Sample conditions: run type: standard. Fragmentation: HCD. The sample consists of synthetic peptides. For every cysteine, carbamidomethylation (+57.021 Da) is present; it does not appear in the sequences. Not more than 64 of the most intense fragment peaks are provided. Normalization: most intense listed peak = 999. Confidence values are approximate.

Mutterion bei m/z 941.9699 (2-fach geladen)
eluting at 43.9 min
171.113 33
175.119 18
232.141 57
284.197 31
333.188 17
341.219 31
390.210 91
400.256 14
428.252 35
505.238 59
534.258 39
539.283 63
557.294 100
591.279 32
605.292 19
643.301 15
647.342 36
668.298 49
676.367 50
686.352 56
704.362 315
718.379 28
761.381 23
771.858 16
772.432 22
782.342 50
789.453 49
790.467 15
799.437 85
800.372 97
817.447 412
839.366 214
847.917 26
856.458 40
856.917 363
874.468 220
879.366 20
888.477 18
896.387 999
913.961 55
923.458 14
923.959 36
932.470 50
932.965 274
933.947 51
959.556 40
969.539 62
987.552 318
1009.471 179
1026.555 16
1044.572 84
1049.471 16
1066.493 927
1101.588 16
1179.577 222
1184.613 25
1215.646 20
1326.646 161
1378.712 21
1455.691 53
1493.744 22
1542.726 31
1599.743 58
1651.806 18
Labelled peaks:
- 175.119: y1 +R
- 232.141: y2 +G
- 333.188: y3 +T
- 390.210: y4 +G
- 505.238: y5 +D
- 668.298: y6 +Y
- 782.342: y7 +N
- 839.366: y8 +G
- 896.387: y9 +G
- 1009.471: y10 +I
- 1066.493: y11 +G
- 1179.577: y12 +I
- 1326.646: y13 +F
- 1455.691: y14 +E
- 1542.726: y15 +S
- 771.858: y15(2+)
- 1599.743: y16 +G
- 800.372: y16(2+)
- 856.917: y17(2+) +I
- 171.113: b2 +AV
- 284.197: b3 +I
- 341.219: b4 +G
- 428.252: b5 +S
- 557.294: b6 +E
- 704.362: b7 +F
- 817.447: b8 +I
- 874.468: b9 +G
- 987.552: b10 +I
- 1044.572: b11 +G
- 1101.588: b12 +G
- 1215.646: b13 +N
- 1378.712: b14 +Y
- 1651.806: b17 +DGT
- 879.366: y9-NH3
- 1049.471: y11-NH3
- 847.917: y17-H2O(2+)
- 539.283: b6-H2O
- 686.352: b7-H2O
- 799.437: b8-H2O
- 856.458: b9-H2O
- 969.539: b10-H2O
- 1026.555: b11-H2O
- 400.256: a5
- 676.367: a7
- 789.453: a8
- 959.556: a10
- 932.965: p-H2O(2+)
Ranked matches: {"AVIGSEFIGIGGNYDGTGR": "99%"}
Mods: none
Precursor mass error: +1.7 ppm
Intensity explained: 92%